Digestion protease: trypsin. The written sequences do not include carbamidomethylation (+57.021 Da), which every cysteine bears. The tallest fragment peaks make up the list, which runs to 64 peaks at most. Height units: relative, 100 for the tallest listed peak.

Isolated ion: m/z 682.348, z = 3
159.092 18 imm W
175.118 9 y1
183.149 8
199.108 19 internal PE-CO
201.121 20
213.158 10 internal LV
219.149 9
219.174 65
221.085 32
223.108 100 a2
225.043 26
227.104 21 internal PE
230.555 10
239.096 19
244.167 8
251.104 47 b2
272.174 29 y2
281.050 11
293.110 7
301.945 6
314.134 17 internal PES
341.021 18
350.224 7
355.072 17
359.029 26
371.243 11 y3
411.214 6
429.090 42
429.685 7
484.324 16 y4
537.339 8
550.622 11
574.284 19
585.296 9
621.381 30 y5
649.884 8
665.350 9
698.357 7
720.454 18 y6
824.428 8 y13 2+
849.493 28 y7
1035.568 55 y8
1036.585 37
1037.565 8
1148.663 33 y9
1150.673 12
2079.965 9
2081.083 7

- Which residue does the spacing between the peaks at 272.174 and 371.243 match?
  Difference 99.069, in line with valine (V) (residue mass 99.068).

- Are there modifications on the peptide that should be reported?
  Nope.

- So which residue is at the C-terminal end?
  Arginine, written R.

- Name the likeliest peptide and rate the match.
  SYFPESWLWEVHLVPR (99%)

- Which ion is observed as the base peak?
  You are looking at a2 at m/z 223.108, which corresponds to the first 2 residues (SY), charge 1+, minus CO.

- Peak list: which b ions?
  b2.

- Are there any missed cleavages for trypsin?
  No missed cleavages.

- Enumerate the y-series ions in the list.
  y1, y2, y3, y4, y5, y6, y7, y8, y9 and y13.